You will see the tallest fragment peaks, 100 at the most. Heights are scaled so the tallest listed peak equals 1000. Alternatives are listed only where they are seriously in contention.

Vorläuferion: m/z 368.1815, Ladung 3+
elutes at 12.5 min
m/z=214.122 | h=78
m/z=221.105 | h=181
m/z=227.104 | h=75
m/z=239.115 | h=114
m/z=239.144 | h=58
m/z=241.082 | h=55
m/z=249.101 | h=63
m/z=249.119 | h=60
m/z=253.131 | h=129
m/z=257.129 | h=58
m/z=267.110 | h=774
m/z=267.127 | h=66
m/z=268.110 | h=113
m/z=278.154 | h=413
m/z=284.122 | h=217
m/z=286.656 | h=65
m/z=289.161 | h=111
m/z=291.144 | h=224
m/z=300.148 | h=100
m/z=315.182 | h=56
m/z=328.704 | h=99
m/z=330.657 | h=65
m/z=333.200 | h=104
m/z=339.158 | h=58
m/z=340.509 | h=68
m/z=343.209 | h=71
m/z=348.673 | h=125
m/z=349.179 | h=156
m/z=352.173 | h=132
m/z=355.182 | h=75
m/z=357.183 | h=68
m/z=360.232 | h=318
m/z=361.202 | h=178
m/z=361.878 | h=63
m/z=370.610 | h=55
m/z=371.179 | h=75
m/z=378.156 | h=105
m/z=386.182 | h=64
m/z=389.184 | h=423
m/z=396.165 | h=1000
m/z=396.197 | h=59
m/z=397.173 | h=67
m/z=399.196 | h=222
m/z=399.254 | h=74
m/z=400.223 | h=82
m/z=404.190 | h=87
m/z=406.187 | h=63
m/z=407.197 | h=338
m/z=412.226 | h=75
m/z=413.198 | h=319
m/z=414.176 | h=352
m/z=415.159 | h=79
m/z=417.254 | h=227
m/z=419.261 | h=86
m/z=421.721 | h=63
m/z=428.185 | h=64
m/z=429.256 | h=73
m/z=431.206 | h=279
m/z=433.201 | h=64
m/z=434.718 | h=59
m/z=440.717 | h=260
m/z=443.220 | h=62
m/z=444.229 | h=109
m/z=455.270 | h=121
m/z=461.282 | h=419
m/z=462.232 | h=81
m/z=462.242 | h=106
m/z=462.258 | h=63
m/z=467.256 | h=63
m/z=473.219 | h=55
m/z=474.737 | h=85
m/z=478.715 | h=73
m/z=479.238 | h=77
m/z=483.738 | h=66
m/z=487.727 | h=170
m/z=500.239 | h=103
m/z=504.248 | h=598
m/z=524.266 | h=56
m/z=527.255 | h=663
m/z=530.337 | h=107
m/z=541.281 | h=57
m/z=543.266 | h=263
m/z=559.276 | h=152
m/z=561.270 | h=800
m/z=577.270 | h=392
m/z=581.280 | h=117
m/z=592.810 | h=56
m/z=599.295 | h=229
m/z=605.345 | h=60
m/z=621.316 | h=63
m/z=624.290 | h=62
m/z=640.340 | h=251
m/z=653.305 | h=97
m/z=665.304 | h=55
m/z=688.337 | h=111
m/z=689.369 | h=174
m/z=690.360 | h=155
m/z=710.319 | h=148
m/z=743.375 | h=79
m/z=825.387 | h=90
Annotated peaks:
* 227.104 = internal PE
* 239.115 = a2
* 249.101 = b2-H2O
* 267.110 = b2
* 278.154 = y2
* 284.122 = internal GPE
* 291.144 = b5-H2O^2+
* 300.148 = b5^2+
* 348.673 = b6^2+
* 386.182 = a3
* 389.184 = y3-H2O
* 396.165 = b3-H2O
* 404.190 = b7-H2O^2+
* 407.197 = y3
* 413.198 = b7^2+
* 414.176 = b3
* 462.232 = internal EFKG
* 474.737 = y8-NH3^2+
* 478.715 = b8^2+
* 504.248 = y4
* 524.266 = b4-H2O
* 543.266 = y5-H2O
* 561.270 = y5
* 581.280 = b5-H2O
* 599.295 = b5
* 689.369 = y6
* 825.387 = b7
Likeliest peptide: HEFKGPEMK - 99%
Modifications: none | Intensity explained: 46% | Cleavages seen: 7 of 8 | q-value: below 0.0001 | Stretches of unproven order: H1-E2

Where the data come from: The sample was taken from Flavobacterium sp. F52. The sample: material: whole cells; medium: minimal A medium with glucose. Protease used: trypsin. These spectra were measured on Orbitrap Fusion.